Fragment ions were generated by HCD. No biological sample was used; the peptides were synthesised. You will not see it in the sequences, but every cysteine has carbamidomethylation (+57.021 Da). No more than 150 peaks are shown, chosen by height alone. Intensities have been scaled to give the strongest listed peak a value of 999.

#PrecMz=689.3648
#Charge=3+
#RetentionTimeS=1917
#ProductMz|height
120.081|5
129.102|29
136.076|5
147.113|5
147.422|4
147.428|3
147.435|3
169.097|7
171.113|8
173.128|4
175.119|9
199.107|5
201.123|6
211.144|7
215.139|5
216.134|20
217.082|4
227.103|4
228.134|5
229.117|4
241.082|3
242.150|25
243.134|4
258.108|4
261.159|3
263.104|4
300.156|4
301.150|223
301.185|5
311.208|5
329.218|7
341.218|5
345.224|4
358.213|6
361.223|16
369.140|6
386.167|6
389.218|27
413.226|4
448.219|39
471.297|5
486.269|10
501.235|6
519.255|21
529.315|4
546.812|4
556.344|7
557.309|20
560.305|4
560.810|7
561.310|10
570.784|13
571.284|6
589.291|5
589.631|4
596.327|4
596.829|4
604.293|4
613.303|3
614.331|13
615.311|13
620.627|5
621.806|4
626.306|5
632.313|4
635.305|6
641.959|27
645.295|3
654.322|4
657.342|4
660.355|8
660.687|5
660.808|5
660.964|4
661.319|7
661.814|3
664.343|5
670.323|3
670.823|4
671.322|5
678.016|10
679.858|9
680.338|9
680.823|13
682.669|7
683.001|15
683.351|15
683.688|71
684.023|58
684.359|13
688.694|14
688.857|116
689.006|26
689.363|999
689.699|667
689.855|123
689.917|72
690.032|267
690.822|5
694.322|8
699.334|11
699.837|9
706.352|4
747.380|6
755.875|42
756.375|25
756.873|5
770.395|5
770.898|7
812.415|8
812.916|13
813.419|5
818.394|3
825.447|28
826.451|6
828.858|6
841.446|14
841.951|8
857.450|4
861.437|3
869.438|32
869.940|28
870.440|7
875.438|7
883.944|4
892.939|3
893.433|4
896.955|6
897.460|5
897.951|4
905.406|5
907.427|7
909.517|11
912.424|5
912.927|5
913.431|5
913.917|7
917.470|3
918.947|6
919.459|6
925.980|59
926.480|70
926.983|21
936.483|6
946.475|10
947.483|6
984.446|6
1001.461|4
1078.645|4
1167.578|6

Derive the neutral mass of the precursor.
Using (m/z − 1.00728) × 3, the mass is 2065.073 Da.

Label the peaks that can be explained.
175.119  y_1
199.107  b_2-NH3
216.134  b_2
300.156  internal-EAV
311.208  b_3-H2O
329.218  b_3
341.218  internal-LNI
345.224  y_3
556.344  b_5
560.810  b_10^2
561.310  b_10^2 M+1
570.784  y_10^2
571.284  y_10^2 M+1
596.327  b_11^2
596.829  b_11^2 M+1
635.305  y_11^2
660.355  b_12^2
683.688  prec-NH3^3
684.023  prec-NH3^3 M+1
684.359  prec-NH3^3 M+2
689.363  prec^3
689.699  prec^3 M+1
690.032  prec^3 M+2
699.334  y_12^2
699.837  y_12^2 M+1
747.380  y_6
755.875  y_13^2
756.375  y_13^2 M+1
756.873  y_13^2 M+2
812.415  y_14^2
812.916  y_14^2 M+1
813.419  y_14^2 M+2
861.437  b_15^2
869.438  y_15^2
869.940  y_15^2 M+1
870.440  y_15^2 M+2
875.438  y_7
896.955  b_16^2
897.460  b_16^2 M+1
917.470  y_16-NH3^2
925.980  y_16^2
926.480  y_16^2 M+1
926.983  y_16^2 M+2
946.475  y_8
947.483  y_8 M+1

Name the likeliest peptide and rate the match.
{"SKLNILQEGHAQCLEAVR": "very high"}

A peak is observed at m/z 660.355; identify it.
The identity of the m/z 660.355 peak is b_12^2: the first 12 residues (SKLNILQEGHAQ), charge 2+.

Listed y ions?
y1, y3, y6, y7, y8, y10, y11, y12, y13, y14, y15 and y16.

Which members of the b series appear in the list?
b2, b3, b5, b10, b11, b12, b15 and b16.

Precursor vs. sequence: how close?
With a calculated m/z of 689.3652, the error comes to -0.6 ppm.